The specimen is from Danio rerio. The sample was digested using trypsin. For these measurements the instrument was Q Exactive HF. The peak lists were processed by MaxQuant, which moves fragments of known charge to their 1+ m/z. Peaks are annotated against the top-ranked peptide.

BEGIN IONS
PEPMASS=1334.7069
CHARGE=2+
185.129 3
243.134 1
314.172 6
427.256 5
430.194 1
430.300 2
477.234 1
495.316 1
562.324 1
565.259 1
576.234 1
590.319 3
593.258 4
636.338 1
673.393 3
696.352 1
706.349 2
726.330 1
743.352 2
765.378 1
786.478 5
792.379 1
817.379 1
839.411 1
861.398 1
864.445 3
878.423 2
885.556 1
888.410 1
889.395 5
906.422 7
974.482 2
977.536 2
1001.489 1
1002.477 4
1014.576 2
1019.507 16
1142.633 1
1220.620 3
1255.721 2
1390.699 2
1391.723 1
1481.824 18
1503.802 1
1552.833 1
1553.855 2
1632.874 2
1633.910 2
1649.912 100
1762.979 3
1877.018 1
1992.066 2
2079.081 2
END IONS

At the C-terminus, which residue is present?
It is lysine (K).

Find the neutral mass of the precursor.
Taking the proton mass 1.00728 off the m/z and then multiplying by 2 gives 2667.399 Da.

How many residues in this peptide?
24 residues in total.

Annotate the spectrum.
430.300 = y4 | 673.393 = y6 +NE | 786.478 = y7 +L | 885.556 = y8 +V | 1014.576 = y9 +E | 1142.633 = y10 +Q | 1255.721 = y11 +L | 1481.824 = y13 +PE | 1552.833 = y14 +A | 1649.912 = y15 +P | 1762.979 = y16 +I | 1877.018 = y17 +N | 1992.066 = y18 +D | 2079.081 = y19 +S | 185.129 = b2 +AL | 314.172 = b3 +E | 427.256 = b4 +L | 590.319 = b5 +Y | 792.379 = b7 +SD | 906.422 = b8 +N | 1019.507 = b9 +I | 1632.874 = y15-NH3 | 888.410 = b8-H2O | 889.395 = b8-NH3 | 1001.489 = b9-H2O | 1002.477 = b9-NH3 | 562.324 = a5 | 878.423 = a8 | 243.134 = internal LE | 430.194 = internal SDNI | 636.338 = internal PAPELQ | 696.352 = internal PELQEV

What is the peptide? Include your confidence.
ALELYSDNIPAPELQEVLNEGILK
Conf.: firm

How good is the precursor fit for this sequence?
Expected m/z 1334.7076; deviation -0.5 ppm.

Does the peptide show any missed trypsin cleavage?
None present.